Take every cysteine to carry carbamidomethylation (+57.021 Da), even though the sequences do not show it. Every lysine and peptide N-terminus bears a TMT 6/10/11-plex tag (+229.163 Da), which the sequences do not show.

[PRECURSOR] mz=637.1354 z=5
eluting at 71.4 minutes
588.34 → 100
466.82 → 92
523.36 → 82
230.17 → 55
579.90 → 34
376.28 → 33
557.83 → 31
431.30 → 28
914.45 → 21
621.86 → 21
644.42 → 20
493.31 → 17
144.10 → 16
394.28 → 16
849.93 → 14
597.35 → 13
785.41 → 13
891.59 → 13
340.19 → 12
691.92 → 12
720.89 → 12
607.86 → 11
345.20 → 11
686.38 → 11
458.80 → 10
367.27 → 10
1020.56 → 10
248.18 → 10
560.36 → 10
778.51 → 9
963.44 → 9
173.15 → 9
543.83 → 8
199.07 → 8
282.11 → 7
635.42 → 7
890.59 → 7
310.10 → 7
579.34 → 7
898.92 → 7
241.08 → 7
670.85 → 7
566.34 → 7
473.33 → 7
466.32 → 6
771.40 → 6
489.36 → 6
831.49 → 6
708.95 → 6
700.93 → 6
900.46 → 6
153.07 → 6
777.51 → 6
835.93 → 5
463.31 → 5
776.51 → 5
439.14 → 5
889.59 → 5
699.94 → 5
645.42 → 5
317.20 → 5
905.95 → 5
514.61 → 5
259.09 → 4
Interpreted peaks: 376.28 (y1) | 367.27 (y2++) | 431.30 (y3++) | 466.82 (y4++) | 523.36 (y5++) | 579.90 (y6++) | 644.42 (y7++) | 708.95 (y8++) | 317.20 (b1) | 394.28 (b3++) | 458.80 (b4++) | 670.85 (b7++) | 635.42 (y7-H2O++) | 699.94 (y8-H2O++) | 493.31 (b5-H3PO4++) | 557.83 (b6-H3PO4++) | 621.86 (b7-H3PO4++) | 686.38 (b8-H3PO4++) | 898.92 (b11-H3PO4++) | 963.44 (b12-H3PO4++) | 241.08 (internal EE-H2O) | 259.09 (internal EE) | 230.17 (whole tag)
Putative IDs:
  SLKES[Phospho]EQES[Phospho]EEEILAQKK [99%]
Mods: phosphorylation on S5 and phosphorylation on S9
Monoisotopic mass: 3180.6379 Da
Precursor mass error: +0.8 ppm
Bonds covered: 12 of 17
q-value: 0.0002
Source protein: HIRA-interacting protein 3 (HIRIP3, Q9BW71)
Location: 219-236

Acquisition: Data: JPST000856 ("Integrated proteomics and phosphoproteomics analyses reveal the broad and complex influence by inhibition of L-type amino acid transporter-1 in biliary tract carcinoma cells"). The analysed material came from Homo sapiens. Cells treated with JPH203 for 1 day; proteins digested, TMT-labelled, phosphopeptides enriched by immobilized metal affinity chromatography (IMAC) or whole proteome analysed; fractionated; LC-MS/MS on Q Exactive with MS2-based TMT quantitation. The sample was digested using trypsin. What were the spectra measured on? Q Exactive.